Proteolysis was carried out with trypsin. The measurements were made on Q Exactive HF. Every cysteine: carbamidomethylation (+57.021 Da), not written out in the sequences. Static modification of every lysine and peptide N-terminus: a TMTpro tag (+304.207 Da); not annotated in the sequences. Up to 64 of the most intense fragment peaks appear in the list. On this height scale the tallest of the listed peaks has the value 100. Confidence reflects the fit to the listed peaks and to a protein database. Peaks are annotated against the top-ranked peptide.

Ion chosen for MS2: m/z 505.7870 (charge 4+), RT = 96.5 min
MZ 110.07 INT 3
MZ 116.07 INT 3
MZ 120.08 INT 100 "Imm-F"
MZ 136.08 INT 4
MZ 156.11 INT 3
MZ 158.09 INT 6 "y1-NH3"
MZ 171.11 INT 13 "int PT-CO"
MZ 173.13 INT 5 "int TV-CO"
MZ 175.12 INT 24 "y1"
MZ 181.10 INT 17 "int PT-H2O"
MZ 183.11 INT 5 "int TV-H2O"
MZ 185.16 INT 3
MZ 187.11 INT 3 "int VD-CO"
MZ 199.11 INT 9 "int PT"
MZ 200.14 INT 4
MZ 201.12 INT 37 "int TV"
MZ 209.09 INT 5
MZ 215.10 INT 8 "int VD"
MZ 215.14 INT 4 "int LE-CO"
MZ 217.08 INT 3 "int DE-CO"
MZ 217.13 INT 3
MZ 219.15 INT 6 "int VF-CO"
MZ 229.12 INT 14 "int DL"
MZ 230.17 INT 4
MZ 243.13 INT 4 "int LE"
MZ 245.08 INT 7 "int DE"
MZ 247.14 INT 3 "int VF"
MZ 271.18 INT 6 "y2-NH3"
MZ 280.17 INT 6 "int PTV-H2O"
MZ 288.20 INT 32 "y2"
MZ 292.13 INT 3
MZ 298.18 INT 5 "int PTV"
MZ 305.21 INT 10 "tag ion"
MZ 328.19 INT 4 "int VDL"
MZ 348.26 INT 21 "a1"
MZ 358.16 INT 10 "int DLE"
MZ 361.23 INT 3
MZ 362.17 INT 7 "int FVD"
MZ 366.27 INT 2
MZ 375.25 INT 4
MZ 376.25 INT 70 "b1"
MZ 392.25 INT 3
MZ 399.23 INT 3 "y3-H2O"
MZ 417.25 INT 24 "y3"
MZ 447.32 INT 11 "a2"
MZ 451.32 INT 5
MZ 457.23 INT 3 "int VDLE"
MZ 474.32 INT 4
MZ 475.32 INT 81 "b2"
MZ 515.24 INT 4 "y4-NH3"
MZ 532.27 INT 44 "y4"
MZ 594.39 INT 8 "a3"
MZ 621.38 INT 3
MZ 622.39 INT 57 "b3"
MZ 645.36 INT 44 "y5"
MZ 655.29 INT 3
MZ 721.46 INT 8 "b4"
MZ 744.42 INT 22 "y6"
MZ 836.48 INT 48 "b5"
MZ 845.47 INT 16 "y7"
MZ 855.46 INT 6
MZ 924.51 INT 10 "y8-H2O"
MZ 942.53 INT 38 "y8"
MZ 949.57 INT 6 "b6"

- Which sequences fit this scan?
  {"AVFVDLEPTVIDEIR": "99%"}

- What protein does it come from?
  Tubulin alpha-4A chain (Tuba4a, Q5XIF6), residues 65 to 79.